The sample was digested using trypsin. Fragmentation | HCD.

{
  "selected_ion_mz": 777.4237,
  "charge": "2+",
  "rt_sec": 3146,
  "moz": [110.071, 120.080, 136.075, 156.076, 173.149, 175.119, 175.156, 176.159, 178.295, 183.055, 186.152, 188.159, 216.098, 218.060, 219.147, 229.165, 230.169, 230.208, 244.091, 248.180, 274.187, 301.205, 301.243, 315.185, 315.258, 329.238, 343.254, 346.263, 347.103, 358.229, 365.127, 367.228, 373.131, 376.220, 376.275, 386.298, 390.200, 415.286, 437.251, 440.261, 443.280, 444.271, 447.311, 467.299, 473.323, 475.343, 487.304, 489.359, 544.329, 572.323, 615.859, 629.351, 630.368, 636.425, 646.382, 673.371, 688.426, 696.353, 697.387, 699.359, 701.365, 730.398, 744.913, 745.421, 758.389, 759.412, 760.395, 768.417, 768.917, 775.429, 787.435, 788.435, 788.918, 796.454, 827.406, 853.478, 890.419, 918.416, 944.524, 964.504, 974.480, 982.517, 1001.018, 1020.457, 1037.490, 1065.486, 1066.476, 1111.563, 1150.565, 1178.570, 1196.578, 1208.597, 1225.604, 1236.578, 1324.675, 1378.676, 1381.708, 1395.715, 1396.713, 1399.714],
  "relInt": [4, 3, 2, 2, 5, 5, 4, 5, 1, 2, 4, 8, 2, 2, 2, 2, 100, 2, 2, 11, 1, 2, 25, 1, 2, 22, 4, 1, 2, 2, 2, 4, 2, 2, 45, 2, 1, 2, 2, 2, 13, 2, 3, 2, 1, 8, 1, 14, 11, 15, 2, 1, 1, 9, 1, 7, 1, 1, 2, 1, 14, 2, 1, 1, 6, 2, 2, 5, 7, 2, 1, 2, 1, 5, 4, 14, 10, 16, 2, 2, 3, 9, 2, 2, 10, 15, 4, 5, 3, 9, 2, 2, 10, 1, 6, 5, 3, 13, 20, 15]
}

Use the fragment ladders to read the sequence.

Precursor record: m/z 777.4237 | charge 2+ | neutral mass 1552.833 Da.

y series read C-terminus first; origin at water plus a proton (19.018):
y1 376.275: +357.257 = K(+229.16)
y2 489.359: +113.084 = L/I
y3 636.425: +147.066 = F
y4 796.454: +160.029 = C(+57.02)
y5 853.478: +57.024 = G
y6 982.517: +129.039 = E
y7 1111.563: +129.046 = E
y8 1225.604: +114.041 = N
How far from the last y ion to MH+? 328.24 = V with the terminal +229.16

Starting from a proton (1.007), the b series reads from the N-terminus:
b1 329.238: +328.231 = V with the terminal +229.16
b2 443.280: +114.042 = N
b3 572.323: +129.043 = E
b4 701.365: +129.042 = E
b5 758.389: +57.024 = G
b6 918.416: +160.027 = C(+57.02)
b7 1065.486: +147.070 = F
b8 1178.570: +113.084 = L/I
Difference between MH+ less water and the last b ion: 357.26 = K(+229.16)

Peptide match [TMT6plex]-VNEEGC[Carbamidomethyl]FIK[TMT6plex]; calc. mass 1552.833 Da. The mass differences alone cannot distinguish L from I.

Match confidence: secure, 99%
Explained peaks: 120.080 Imm-F | 216.098 int NE-CO | 218.060 int GC[Carbamidomethyl] | 230.169 cleaved tag | 244.091 int NE | 301.243 a1 | 329.238 b1 | 347.103 int EGC[Carbamidomethyl] | 365.127 int GC[Carbamidomethyl]F | 373.131 int NEE | 376.275 y1 | 415.286 a2 | 443.280 b2 | 489.359 y2 | 544.329 a3 | 572.323 b3 | 636.425 y3 | 673.371 a4 | 701.365 b4 | 758.389 b5 | 768.417 prec-H2O++ | 768.917 prec-H2O++ iso1 | 796.454 y4 | 853.478 y5 | 890.419 a6 | 918.416 b6 | 964.504 y6-H2O | 982.517 y6 | 1037.490 a7 | 1065.486 b7 | 1111.563 y7 | 1178.570 b8 | 1225.604 y8